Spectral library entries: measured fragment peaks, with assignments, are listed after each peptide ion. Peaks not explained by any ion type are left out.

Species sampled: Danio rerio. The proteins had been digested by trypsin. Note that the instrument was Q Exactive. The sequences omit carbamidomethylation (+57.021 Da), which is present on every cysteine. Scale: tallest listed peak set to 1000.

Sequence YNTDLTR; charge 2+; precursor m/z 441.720
<pre>
74.061 [39] imm(T),
86.097 [168] imm(L/I),
87.056 [17] imm(N),
136.076 [1000] imm(Y),
158.092 [18] y1-NH3,
175.119 [96] y1,
215.139 [16] LT internal,
216.097 [17] NT internal,
250.118 [28] a2,
259.140 [28] y2-NH3,
261.086 [62] b2-NH3,
276.166 [75] y2,
278.113 [78] b2,
351.182 [23] y6-H2O^2,
351.678 [23] y6-NH3^2,
361.149 [13] b3-H2O,
372.224 [15] y3-NH3,
389.250 [211] y3,
487.251 [14] y4-NH3,
504.276 [93] y4,
587.312 [13] y5-H2O,
605.325 [240] y5,
701.354 [43] y6-H2O,
702.341 [89] y6-NH3,
719.367 [111] y6
</pre>
Confidence: secure, 99%

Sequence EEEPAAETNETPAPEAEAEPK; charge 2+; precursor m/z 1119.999
<pre>
240.134 [74] PAA internal,
241.082 [117] b2-H2O,
244.165 [281] y2,
259.092 [79] b2,
355.197 [90] y3-H2O,
369.174 [269] EPAA internal,
388.132 [77] b3,
427.178 [71] EEPA internal,
444.249 [94] y4,
467.177 [184] b4-H2O,
470.227 [120] PAAET internal,
498.219 [89] PEAEA internal,
538.215 [114] b5-H2O,
609.248 [123] b6-H2O,
627.260 [226] b6,
870.415 [306] y8,
917.413 [73] y18-H2O^2,
926.436 [152] y18^2,
1038.510 [1000] y10,
1139.552 [384] y11,
1268.599 [132] y12,
1382.635 [197] y13,
1483.695 [344] y14,
1612.729 [186] y15
</pre>
Confidence: secure, 99%

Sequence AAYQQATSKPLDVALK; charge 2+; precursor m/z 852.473
<pre>
129.102 [492] y1-H2O,
130.086 [240] y1-NH3,
136.075 [1000] imm(Y),
147.113 [453] y1,
242.186 [95] y2-H2O,
257.125 [141] QQ internal,
260.197 [366] y2,
292.128 [606] YQ internal,
306.144 [248] b3,
326.171 [168] PLD internal,
331.233 [231] y3,
363.165 [111] AYQ internal,
425.239 [104] PLDV internal,
430.300 [362] y4,
434.202 [215] b4,
496.277 [163] PLDVA internal,
545.328 [103] y5,
562.263 [188] b5,
609.359 [114] PLDVAL internal,
633.300 [188] b6,
635.874 [96] y12^2,
637.822 [135] b12^2,
690.894 [109] y13-H2O^2,
691.393 [268] y13-NH3^2,
699.892 [105] y13^2,
755.465 [903] y7,
781.428 [161] y14^2,
781.937 [196] y14^2 13C,
883.560 [172] y8,
970.593 [289] y9,
1071.644 [484] y10,
1142.672 [601] y11,
1252.708 [104] y12-H2O,
1253.714 [255] y12-NH3,
1270.735 [337] y12,
1274.643 [203] b12,
1444.737 [109] b14
</pre>
Confidence: secure, 99%

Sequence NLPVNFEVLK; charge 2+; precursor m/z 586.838
<pre>
84.045 [120] imm(E-H2O),
84.081 [89] imm(K-NH3),
86.097 [900] imm(L/I),
87.056 [36] a1,
102.055 [79] imm(E),
120.081 [225] imm(F),
129.102 [213] y1-H2O,
130.087 [72] y1-NH3,
147.113 [155] y1,
169.134 [287] PV-CO internal,
197.129 [147] PV internal,
200.139 [1000] a2,
201.123 [71] EV-CO internal,
228.135 [116] b2,
229.118 [54] EV internal,
260.197 [93] y2,
262.118 [68] NF internal,
311.171 [130] PVN internal,
342.204 [29] EVL internal,
359.266 [61] y3,
376.188 [31] FEV internal,
391.162 [75] NFE internal,
458.239 [52] PVNF internal,
473.274 [174] y8^2,
488.306 [42] y4,
490.230 [108] VNFE internal,
635.373 [57] y5,
686.349 [152] PVNFEV internal,
749.419 [245] y6,
848.492 [110] y7,
945.541 [392] y8
</pre>
Confidence: secure, 99%